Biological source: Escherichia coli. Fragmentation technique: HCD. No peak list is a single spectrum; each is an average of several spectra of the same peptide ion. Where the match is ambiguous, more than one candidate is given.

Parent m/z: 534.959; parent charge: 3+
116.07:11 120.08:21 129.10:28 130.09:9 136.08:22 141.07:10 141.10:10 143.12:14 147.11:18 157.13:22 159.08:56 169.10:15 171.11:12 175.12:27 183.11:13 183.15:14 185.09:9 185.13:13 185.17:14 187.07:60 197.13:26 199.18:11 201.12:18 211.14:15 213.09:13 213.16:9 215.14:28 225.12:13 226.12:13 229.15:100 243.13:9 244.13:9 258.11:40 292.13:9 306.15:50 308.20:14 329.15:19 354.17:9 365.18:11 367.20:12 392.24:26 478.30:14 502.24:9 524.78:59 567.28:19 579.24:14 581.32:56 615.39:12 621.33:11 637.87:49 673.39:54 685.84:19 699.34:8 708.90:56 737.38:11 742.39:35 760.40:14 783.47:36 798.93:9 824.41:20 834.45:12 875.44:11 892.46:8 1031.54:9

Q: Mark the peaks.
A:
m/z 175.12: y1
m/z 892.46: y7
m/z 524.78: y9^2+
m/z 581.32: y10^2+
m/z 637.87: y11^2+
m/z 673.39: y12^2+
m/z 708.90: y13^2+
m/z 187.07: b2
m/z 258.11: b3
m/z 329.15: b4
m/z 875.44: y7-NH3
m/z 1031.54: y9-NH3
m/z 159.08: a2
m/z 226.12: int. GVS-H2O
m/z 244.13: int. GVS

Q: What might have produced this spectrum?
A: DAAALLGVSEMTIRR (confidence 99%)

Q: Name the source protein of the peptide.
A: Deoxyribose operon repressor (deoR, P0ACK5), residues 26 to 40.

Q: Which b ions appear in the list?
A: b2, b3 and b4.